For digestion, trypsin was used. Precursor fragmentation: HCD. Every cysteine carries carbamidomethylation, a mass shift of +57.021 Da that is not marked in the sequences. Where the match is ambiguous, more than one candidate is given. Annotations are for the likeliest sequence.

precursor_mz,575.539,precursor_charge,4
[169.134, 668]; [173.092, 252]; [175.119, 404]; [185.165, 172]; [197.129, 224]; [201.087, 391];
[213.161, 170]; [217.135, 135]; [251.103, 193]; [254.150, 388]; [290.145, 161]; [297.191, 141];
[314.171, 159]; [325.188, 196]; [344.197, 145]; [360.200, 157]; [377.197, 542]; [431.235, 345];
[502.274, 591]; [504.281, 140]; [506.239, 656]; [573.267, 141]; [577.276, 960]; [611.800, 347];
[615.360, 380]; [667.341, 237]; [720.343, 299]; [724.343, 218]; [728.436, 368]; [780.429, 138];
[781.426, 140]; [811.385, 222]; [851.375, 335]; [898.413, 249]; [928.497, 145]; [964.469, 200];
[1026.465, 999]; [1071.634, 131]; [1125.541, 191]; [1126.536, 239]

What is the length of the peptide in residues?
Peptide length = 21 residues.

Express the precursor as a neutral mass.
First m/z − 1.00728, then × 4: 2298.127 Da.

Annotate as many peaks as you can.
internal-PV-28 = 169.134, y1 = 175.119, internal-PV = 197.129, internal-PVG = 254.150, internal-PVGA = 325.188, y3 = 377.197, y4 = 506.239, b5 = 573.267, y5 = 577.276, y12^2 = 611.800, b6 = 720.343, y6 = 724.343, y7 = 811.385, b7 = 851.375, y8 = 898.413, b8 = 964.469, y10 = 1026.465, y11 = 1125.541, y11 13C = 1126.536

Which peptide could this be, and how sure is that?
1. LAMQEFMILPVGASSFAEAMR 99%
Another precursor seems to contribute: AELVLEPFVLLAAANR [z=3] - b2 = 201.087, b3 = 314.171, y3 = 360.200, y4 = 431.235, y5 = 502.274, y6 = 615.360, y10 = 1071.634